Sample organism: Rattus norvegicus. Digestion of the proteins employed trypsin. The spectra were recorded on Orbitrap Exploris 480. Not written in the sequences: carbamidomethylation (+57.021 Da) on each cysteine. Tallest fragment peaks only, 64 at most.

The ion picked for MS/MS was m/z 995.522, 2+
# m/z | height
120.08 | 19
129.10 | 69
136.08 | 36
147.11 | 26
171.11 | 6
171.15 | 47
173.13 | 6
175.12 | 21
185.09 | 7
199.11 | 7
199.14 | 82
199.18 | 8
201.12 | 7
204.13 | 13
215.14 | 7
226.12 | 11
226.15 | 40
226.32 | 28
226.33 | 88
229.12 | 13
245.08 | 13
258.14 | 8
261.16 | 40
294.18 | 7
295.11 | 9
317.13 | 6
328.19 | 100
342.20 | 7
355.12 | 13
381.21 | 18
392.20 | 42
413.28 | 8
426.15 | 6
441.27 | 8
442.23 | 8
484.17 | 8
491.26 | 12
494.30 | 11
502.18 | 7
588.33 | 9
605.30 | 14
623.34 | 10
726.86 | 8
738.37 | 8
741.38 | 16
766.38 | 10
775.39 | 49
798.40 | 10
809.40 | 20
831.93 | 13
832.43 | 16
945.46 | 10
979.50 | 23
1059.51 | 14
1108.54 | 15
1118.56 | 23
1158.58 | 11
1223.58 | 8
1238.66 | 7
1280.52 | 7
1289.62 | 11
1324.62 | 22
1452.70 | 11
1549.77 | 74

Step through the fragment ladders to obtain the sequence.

From precursor m/z 995.522 and charge 2+, the neutral mass comes to 1989.029 Da.

y-ion series, C-terminus onward, starting at 19.018 (water plus a proton):
y1 147.11: +128.09 = K
y2 204.13: +57.02 = G
y3 261.16: +57.03 = G
y4 392.20: +131.04 = M
y5 491.26: +99.06 = V
y6 605.30: +114.04 = N
y8 809.40: +204.10 = a gap consistent with F + G
y10 979.50: +170.10 = a gap consistent with A + V, or G + L/I
y11 1108.54: +129.04 = E
y12 1223.58: +115.04 = D
y13 1324.62: +101.04 = T
y15 1549.77: +225.15 = a gap consistent with K + P
Last y ion to whole peptide (MH+): 440.27 = a stretch that the mass alone does not identify

b ladder (N-terminus first), start = proton (1.007):
b2 199.14: +198.13 = maybe V + V
b3 328.19: +129.05 = E
b4 441.27: +113.08 = L/I
b ion 1238.66: +797.39 = a stretch that the mass alone does not identify

b 1238.66 plus y 809.40 differs from the neutral mass plus two protons by 57.02 = G
b 1238.66 plus y 605.30 differs from the neutral mass plus two protons by 147.08 = F

From these steps alone: <gap 198.13>EL<gap 225.15>TDE<gap 170.10>GFNVMGGK. Each L may be isoleucine.

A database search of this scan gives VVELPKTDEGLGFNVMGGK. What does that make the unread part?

VV accounts for the 198.13 gap (calc. 198.137).
PK accounts for the 225.15 gap (calc. 225.148).
GL accounts for the 170.10 gap (calc. 170.106).
Whole peptide: calculated 1989.024 Da, measured 1989.029.

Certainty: almost certain, 99%
Annotated peaks:
328.19 → b3+
199.14 → b2+
1549.77 → y15+
129.10 → y1-H2O+
775.39 → y15++
171.15 → a2+
392.20 → y4+
261.16 → y3+
226.15 → int PK
147.11 → y1+
979.50 → y10+
1324.62 → y13+
809.40 → y8+
120.08 → immonium F
741.38 → b14-H2O++
832.43 → y16++ 13C
1108.54 → y11+
605.30 → y6+
204.13 → y2+
831.93 → y16++
229.12 → int VE
245.08 → int DE
491.26 → y5+
766.38 → y15-H2O++
1223.58 → y12+
413.28 → a4+
442.23 → int PKTD
441.27 → b4+
726.86 → y14++
201.12 → int VE-CO
342.20 → int VEL
1238.66 → b12+
171.11 → int GL